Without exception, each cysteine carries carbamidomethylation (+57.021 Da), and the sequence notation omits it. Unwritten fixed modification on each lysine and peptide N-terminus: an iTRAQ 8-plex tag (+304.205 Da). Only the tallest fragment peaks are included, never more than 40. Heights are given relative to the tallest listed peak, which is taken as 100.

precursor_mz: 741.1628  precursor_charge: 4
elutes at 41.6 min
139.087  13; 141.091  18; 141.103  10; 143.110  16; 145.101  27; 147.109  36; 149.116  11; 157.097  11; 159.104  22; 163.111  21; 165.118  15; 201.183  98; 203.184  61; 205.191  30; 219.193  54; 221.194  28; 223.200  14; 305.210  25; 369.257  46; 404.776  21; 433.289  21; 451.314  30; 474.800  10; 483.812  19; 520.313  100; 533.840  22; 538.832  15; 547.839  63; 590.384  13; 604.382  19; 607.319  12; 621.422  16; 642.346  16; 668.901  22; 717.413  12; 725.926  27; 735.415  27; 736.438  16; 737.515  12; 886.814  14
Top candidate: KAGTQIENIDEDFRDGLK (0.99)
Mods: only the fixed ones; Neutral mass: 2960.622 Da; Order taken from the database: I9-D10, E11-D12, F13-R14, G16-L17
Peak identities:
cleaved tag: 305.210
b1^2: 369.257
b2^2: 404.776
b3^2: 433.289
y1: 451.314
b4-H2O^2: 474.800
b4^2: 483.812
y6^2: 520.313
b5-H2O^2: 538.832
b5^2: 547.839
b6^2: 604.382
y3: 621.422
y8^2: 642.346
b7^2: 668.901
b8-NH3^2: 717.413
b8^2: 725.926
y4: 736.438
b1: 737.515

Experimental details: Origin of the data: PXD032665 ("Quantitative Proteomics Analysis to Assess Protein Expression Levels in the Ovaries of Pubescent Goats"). The biological material was derived from Capra hircus. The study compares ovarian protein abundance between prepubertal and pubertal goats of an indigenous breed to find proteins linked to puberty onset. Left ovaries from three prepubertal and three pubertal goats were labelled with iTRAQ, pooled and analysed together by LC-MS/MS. Experimental condition: strain: Anhui white goat; material: ovary; itraq mix: prepubertal and pubertal ovaries. Proteins were subjected to digestion with trypsin. For these measurements the instrument was Q Exactive HF.